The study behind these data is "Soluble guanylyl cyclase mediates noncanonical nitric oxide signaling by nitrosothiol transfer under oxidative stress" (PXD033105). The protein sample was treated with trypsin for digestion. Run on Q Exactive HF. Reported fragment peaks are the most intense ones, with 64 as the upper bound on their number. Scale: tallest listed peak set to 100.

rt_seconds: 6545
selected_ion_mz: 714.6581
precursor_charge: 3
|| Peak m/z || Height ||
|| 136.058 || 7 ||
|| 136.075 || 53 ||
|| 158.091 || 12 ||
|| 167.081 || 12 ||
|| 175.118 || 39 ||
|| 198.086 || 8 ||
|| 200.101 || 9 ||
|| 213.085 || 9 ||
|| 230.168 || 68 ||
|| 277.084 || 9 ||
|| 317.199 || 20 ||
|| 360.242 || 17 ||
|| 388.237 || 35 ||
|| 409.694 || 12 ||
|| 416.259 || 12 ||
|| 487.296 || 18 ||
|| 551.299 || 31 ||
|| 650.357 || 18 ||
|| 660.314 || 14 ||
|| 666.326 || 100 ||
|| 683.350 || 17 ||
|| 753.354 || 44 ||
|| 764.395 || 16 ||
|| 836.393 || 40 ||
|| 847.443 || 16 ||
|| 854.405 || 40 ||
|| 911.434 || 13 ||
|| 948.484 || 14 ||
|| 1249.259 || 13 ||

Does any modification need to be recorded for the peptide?
Yes, modified as follows: a TMT 6/10/11-plex tag on the N-terminus, oxidation on M7 and oxidation on M10.

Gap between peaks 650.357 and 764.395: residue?
The difference is 114.038, which corresponds to asparagine (N), residue mass 114.043.

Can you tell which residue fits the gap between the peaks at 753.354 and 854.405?
The two peaks differ by 101.051; this matches threonine (T), residue mass 101.048.

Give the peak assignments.
175.118 is y1 +R | 416.259 is y3 +QI | 487.296 is y4 +A | 650.357 is y5 +Y | 764.395 is y6 +N | 911.434 is y7 +M[+15.9949] | 317.199 is b1 +[+229.1629]-S | 388.237 is b2 +A | 551.299 is b3 +Y | 666.326 is b4 +D | 753.354 is b5 +S | 854.405 is b6 +T | 158.091 is y1-NH3 | 948.484 is y8-CH4SO | 836.393 is b6-H2O | 360.242 is a2 | 200.101 is internal AQ | 277.084 is internal M[+15.9949]E | 136.075 is Imm-Y | 230.168 is cleaved tag

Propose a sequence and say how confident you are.
[+229.1629]-SAYDSTM[+15.9949]ETM[+15.9949]NYAQIR (confident)

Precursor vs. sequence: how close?
The calculated m/z is 714.6609, so the error is -3.9 ppm.